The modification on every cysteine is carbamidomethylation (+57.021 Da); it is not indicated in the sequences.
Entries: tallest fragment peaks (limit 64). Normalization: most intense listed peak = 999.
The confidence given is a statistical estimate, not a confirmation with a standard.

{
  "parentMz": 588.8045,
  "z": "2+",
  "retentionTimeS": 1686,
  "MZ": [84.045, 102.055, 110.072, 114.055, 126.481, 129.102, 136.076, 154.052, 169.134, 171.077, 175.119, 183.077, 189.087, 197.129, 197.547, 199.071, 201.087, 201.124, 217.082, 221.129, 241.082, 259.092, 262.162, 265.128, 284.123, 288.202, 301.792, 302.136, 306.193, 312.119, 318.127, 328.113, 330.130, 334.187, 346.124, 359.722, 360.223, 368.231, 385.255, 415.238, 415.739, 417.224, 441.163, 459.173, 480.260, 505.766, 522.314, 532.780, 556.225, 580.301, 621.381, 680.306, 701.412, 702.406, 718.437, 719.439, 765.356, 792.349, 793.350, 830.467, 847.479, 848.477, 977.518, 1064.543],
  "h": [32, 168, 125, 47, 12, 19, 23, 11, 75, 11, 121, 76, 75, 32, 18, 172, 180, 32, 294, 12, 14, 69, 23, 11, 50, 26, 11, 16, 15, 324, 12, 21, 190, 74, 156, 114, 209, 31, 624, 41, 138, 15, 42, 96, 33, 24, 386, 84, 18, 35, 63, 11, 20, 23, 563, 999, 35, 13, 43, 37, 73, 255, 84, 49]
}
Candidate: (+42.01)-ASEEPVHPLR
P(correct): 0.99
Alternatives: n/a
Molecular formula: C51H81N15O17
Calculated monoisotopic mass: 1175.5935 Da
Precursor mass error: +0.8 ppm
Intensity explained: 65%
Protein: PH domain-containing protein (SMACR_02272, A0A8S8ZEY5)
Protein's organism: Sordaria macrospora
Measured neutral mass: 1175.594 Da
Order taken from the database: none
Peak annotations: y(1) (175.12), y(2) (288.20), y(3) (385.26), y(4) (522.31), y(5) (621.38), y(6) (718.44), y(6)^2 (359.72), y(7) (847.48), b(1) (114.06), b(2) (201.09), b(3) (330.13), b(4) (459.17), b(5) (556.23), b(7) (792.35), y(3)-NH3 (368.23), y(6)-NH3 (701.41), y(7)-H2O^2 (415.24), b(2)-H2O (183.08), b(3)-H2O (312.12), b(4)-H2O (441.16), a(3) (302.14), PV-CO internal (169.13), SE-CO internal (189.09), PV internal (197.13), SE-H2O internal (199.07), SE internal (217.08), EE-H2O internal (241.08), EE internal (259.09), SEE-H2O internal (328.11), PVH internal (334.19), SEE internal (346.12), imm. E-H2O (84.05), imm. E (102.06), imm. H (110.07)

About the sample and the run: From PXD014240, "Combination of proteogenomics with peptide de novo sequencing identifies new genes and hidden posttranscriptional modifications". Species: Sordaria macrospora. Recorded for this sample: strain: R19027 (wild type); genotype: wild type; genome: PRJNA391581; material: mycelium; time: 7 days; medium: BMM liquid medium; method: trypsin digestion, pH 8. The sample was digested using trypsin.